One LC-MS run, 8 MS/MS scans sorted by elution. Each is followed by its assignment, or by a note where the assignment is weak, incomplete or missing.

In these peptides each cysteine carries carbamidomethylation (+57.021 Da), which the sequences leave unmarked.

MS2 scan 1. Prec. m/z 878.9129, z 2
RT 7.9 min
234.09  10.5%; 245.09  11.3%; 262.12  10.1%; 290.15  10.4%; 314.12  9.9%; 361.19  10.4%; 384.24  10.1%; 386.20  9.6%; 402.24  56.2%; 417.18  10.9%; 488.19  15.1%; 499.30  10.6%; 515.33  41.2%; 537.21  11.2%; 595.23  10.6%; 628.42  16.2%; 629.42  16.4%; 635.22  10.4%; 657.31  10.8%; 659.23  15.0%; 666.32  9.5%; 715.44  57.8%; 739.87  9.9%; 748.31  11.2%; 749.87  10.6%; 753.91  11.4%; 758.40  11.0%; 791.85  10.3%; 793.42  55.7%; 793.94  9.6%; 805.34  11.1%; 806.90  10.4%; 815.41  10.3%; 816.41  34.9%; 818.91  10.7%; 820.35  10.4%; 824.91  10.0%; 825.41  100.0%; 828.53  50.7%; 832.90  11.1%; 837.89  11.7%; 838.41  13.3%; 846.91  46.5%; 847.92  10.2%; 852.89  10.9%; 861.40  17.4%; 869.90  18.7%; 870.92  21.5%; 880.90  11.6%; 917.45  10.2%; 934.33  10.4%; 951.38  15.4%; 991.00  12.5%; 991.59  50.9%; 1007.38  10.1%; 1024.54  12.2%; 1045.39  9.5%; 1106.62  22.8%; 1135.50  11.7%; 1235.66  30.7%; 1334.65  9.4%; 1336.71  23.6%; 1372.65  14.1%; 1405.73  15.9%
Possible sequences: no confident match
Observed mass: 1755.811 Da

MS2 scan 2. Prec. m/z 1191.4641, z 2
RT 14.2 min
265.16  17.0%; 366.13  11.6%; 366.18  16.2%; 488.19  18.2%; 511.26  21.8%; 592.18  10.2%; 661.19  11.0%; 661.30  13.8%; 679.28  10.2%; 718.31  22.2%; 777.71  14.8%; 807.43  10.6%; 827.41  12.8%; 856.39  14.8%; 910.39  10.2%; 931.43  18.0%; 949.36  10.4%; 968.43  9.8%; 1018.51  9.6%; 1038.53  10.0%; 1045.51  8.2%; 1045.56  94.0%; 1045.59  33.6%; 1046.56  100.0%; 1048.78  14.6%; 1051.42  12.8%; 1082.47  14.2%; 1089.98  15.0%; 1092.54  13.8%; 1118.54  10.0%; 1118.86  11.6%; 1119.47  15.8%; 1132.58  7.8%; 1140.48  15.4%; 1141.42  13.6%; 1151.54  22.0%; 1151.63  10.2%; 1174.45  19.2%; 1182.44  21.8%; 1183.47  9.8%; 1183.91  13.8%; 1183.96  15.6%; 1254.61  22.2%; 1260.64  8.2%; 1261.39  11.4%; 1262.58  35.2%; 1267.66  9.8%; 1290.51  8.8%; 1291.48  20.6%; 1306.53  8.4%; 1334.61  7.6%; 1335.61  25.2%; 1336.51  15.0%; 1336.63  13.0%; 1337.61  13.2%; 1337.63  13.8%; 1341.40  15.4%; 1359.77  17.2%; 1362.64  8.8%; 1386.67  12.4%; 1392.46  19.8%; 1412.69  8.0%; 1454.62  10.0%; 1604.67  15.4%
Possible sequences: unidentified
Observed mass: 2380.914 Da

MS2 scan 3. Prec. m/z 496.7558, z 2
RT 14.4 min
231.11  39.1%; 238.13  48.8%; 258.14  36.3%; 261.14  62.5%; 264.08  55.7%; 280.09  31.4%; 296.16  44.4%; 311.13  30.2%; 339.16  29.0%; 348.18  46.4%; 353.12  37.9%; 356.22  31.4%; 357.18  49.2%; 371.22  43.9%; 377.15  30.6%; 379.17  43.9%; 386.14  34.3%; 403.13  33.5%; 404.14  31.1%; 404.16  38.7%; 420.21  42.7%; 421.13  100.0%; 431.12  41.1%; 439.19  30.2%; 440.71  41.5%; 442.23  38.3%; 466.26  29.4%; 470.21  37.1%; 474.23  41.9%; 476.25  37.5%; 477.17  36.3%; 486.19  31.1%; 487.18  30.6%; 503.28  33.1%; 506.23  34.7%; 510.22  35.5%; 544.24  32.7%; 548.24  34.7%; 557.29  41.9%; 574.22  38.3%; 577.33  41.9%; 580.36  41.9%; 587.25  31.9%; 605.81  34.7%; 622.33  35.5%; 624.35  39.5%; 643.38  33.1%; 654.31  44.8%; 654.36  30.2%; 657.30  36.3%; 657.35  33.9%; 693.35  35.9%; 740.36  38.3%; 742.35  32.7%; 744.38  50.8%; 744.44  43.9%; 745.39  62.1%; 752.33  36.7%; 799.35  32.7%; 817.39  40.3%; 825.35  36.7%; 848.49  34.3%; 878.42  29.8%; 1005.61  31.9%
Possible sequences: not identified
Observed mass: 991.497 Da

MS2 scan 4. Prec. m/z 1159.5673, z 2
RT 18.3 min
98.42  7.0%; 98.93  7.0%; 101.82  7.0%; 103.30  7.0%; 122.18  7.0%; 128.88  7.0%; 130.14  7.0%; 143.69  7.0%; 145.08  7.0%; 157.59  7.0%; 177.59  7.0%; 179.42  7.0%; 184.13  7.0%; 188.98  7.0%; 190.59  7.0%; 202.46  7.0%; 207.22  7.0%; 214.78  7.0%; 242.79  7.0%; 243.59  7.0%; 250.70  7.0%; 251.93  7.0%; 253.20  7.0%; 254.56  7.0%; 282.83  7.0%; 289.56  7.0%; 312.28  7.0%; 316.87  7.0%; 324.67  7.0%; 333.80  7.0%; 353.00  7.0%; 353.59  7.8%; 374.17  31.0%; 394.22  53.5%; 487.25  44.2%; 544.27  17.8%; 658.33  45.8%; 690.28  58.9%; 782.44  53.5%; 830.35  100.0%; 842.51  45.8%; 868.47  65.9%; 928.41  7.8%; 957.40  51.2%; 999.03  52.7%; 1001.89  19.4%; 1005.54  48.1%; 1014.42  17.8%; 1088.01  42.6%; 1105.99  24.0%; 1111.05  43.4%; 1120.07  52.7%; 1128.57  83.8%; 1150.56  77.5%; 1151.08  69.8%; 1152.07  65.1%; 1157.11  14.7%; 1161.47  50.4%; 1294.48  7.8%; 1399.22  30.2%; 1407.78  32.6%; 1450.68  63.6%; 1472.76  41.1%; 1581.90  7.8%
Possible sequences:
* VQGHDYEAGGSVIHPLNLHM[+15.9949]K [fairly high]
Modified residues: oxidation on M20; Chemical formula: C101H156N30O31S; Share of listed intensity explained: 29%; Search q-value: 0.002; Organism: Mus musculus; Observed mass: 2317.120 Da
Fragment annotation: 658.33 -> y5 | 868.47 -> y7 | 1005.54 -> y8 | 957.40 -> b9 | 1014.42 -> b10 | 1450.68 -> b14 | 1472.76 -> y14-NH3 | 1150.56 -> prec-H2O^2 | 1151.08 -> prec-NH3^2

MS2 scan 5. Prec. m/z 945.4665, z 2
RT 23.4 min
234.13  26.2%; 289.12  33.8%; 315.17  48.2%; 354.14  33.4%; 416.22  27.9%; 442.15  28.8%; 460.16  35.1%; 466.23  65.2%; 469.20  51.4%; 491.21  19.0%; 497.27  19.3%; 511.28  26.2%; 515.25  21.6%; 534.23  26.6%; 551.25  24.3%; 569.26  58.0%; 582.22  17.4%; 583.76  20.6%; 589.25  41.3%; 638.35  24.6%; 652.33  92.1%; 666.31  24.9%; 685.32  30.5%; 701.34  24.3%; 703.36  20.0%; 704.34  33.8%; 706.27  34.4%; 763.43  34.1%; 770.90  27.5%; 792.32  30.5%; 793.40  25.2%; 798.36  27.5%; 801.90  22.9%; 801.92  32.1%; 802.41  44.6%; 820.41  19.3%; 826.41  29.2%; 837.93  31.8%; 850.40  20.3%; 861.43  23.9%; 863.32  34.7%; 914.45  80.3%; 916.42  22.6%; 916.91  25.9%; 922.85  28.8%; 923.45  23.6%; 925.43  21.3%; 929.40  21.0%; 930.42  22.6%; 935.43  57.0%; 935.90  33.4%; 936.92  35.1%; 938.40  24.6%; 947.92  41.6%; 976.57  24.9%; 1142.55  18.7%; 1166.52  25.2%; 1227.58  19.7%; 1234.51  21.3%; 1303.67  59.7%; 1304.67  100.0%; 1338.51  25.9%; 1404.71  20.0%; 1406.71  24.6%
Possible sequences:
* [+42.0106]-SSAPTTPPSVDKVDGFSR [low]
Observed mass: 1888.918 Da
Fragment annotation: 466.23 -> y4 | 923.45 -> y8 | 1303.67 -> y12 | 652.33 -> y12^2 | 1404.71 -> y13 | 801.92 -> y15^2 | 793.40 -> y15-NH3^2 | 569.26 -> b6-H2O | 666.31 -> b7-H2O | 850.40 -> b9-H2O | 704.34 -> b14-NH3^2

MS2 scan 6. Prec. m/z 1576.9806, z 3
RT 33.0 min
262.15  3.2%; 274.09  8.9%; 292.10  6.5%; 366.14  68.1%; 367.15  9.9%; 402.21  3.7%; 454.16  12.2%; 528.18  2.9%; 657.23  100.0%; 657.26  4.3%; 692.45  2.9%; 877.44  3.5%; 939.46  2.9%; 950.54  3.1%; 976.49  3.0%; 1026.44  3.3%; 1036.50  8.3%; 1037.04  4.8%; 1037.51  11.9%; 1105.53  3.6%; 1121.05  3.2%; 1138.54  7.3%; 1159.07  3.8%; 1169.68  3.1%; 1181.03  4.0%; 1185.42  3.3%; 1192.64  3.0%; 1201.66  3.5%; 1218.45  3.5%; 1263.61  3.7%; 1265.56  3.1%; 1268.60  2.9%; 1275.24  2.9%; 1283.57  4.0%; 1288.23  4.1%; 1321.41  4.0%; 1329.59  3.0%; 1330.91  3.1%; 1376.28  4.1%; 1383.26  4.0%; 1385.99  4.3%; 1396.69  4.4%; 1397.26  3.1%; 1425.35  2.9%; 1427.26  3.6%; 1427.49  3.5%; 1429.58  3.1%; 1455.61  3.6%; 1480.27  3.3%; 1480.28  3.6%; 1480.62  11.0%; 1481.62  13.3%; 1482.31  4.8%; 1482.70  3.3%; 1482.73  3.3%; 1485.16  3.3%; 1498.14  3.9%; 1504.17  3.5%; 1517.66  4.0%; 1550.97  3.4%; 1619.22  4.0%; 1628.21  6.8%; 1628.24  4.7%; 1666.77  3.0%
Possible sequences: not identified
Observed mass: 4727.920 Da

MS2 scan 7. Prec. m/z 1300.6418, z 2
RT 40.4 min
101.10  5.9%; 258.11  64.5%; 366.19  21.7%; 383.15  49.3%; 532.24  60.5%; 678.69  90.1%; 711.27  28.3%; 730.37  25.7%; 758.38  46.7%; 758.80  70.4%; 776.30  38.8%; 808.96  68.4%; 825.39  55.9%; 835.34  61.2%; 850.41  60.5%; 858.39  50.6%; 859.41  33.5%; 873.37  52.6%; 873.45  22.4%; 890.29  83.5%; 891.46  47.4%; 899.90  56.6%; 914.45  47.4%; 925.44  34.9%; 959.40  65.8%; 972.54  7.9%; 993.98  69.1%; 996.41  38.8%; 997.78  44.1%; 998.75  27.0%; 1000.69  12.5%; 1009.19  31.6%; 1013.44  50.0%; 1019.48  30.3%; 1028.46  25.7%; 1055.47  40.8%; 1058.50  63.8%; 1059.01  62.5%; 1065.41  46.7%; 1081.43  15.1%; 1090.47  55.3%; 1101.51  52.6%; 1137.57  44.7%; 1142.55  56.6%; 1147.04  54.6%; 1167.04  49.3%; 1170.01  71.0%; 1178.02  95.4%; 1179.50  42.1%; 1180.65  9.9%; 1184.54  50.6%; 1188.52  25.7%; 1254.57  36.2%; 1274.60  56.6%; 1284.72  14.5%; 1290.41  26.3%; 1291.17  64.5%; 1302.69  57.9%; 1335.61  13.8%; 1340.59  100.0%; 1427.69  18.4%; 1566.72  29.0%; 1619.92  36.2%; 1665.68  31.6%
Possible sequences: no confident match
Observed mass: 2599.269 Da

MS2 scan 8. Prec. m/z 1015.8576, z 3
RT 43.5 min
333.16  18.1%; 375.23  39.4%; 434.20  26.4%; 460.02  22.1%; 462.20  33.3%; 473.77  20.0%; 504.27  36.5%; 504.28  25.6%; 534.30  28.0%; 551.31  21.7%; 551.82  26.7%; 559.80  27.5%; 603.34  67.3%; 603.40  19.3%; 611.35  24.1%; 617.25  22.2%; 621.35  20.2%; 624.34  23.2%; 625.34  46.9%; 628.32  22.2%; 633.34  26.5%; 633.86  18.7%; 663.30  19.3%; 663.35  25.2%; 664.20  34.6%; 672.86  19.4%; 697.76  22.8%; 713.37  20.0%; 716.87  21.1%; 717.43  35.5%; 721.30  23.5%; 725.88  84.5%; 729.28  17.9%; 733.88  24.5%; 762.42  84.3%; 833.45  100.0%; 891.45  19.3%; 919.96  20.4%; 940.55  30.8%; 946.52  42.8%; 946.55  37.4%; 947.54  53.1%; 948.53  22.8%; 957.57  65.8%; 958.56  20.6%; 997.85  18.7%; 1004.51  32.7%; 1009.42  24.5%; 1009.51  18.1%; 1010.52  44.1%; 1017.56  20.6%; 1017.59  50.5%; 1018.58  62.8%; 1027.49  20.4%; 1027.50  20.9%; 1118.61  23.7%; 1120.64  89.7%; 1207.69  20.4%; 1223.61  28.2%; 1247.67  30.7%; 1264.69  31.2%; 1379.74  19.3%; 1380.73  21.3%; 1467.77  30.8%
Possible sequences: none found
Observed mass: 3044.551 Da

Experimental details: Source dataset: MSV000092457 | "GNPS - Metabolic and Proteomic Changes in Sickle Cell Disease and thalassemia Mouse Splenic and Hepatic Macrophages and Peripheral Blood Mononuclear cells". The sample is from Mus musculus. Recorded for this sample: material: spleen macrophages; health: beta-thalassemia; genotype: Hbbth3/+ (heterozygous beta1/beta2 globin deletion). The sample was digested using trypsin. Tandem mass spectra were obtained on timsTOF Pro 2.